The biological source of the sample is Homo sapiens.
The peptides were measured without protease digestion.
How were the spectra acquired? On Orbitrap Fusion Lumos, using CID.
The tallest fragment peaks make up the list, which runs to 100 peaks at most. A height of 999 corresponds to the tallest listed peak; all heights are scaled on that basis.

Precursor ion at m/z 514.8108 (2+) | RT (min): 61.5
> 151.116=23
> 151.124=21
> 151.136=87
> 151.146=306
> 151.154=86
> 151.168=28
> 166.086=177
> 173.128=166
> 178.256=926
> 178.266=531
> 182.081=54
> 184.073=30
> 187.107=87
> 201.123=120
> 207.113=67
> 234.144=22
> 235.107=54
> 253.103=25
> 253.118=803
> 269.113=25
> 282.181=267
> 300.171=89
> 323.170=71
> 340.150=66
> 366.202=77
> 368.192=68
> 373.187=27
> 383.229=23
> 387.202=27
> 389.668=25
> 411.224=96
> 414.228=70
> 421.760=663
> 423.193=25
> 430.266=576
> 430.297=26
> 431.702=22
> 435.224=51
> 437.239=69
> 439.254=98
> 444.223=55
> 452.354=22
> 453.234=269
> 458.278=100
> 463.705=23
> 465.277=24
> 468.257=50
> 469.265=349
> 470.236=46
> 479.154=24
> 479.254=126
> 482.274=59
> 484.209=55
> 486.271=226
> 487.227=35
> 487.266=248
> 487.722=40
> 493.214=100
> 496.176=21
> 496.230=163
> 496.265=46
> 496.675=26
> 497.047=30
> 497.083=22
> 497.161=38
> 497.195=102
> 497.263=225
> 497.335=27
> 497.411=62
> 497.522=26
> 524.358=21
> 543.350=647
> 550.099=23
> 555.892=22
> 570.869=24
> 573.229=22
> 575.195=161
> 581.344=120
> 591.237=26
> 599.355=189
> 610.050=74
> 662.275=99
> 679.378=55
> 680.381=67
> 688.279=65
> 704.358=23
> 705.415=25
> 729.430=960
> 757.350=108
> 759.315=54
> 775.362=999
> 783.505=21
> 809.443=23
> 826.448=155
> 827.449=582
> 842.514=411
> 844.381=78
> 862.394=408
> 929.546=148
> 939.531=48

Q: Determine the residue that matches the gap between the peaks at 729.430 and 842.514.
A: A gap of 113.084 fits leucine or isoleucine (L/I), residue mass 113.084.

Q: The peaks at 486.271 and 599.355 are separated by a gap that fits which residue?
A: The separation is 113.084, consistent with leucine or isoleucine (L/I) at residue mass 113.084.

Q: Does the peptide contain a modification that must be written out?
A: No modifications to list.

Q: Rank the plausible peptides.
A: {"VSLWLPVSK": "confident"}

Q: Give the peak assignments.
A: 234.144 is y2, 430.266 is y4, 543.350 is y5, 729.430 is y6, 842.514 is y7, 421.760 is y7 2+, 929.546 is y8, 465.277 is y8 2+, 187.107 is b2, 486.271 is b4, 599.355 is b5, 282.181 is b3-H2O, 468.257 is b4-H2O, 581.344 is b5-H2O, 458.278 is a4, 387.202 is int SLW

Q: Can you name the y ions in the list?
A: y2, y4, y5, y6, y7 and y8.